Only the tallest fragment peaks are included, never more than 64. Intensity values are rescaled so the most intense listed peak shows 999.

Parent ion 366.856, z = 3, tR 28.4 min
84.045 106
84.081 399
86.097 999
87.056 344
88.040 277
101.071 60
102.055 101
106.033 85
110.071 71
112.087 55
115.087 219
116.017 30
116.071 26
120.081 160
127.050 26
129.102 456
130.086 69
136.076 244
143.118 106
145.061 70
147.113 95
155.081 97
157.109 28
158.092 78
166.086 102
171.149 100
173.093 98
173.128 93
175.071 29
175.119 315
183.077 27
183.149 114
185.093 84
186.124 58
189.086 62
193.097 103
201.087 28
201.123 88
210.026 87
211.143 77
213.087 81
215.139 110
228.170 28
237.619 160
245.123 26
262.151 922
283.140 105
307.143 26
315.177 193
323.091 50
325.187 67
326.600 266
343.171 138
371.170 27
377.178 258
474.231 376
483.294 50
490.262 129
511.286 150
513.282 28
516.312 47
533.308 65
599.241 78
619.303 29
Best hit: DGKPLNPDSR
Match confidence: 0.99
PTMs: none; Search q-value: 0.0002; From protein: Carcinoembryonic antigen-related cell adhesion molecule 5 (si:ch211-264f5.6, E9QJI4); Position in protein: 357-366
Peak annotations:
84.045 106 ?
84.081 399 K-NH3 immonium
86.097 999 L/I immonium
87.056 344 N immonium
88.040 277 a1
101.071 60 ?
102.055 101 ?
106.033 85 ?
110.071 71 ?
112.087 55 R-NH3 immonium
115.087 219 ?
116.017 30 ?
116.071 26 ?
120.081 160 ?
127.050 26 ?
129.102 456 ?
130.086 69 ?
136.076 244 ?
143.118 106 ?
145.061 70 a2
147.113 95 ?
155.081 97 ?
157.109 28 y1-H2O
158.092 78 y1-NH3
166.086 102 ?
171.149 100 ?
173.093 98 ?
173.128 93 ?
175.071 29 ?
175.119 315 y1
183.077 27 ?
183.149 114 int. PL-CO
185.093 84 int. PD-CO
186.124 58 int. GK
189.086 62 ?
193.097 103 ?
201.087 28 ?
201.123 88 ?
210.026 87 ?
211.143 77 int. PL
213.087 81 int. PD
215.139 110 ?
228.170 28 ?
237.619 160 y4++
245.123 26 y2-NH3
262.151 922 y2
283.140 105 b3-H2O
307.143 26 ?
315.177 193 ?
323.091 50 ?
325.187 67 int. PLN
326.600 266 ?
343.171 138 ?
371.170 27 ?
377.178 258 y3
474.231 376 y4
483.294 50 a5
490.262 129 ?
511.286 150 b5
513.282 28 ?
516.312 47 ?
533.308 65 ?
599.241 78 ?
619.303 29 ?

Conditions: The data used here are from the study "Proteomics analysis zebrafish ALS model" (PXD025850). The material is from Danio rerio. Conditions of this sample: material: whole larvae; time: 6 days post fertilization. Proteolytic enzyme: trypsin. Source instrument: Q Exactive.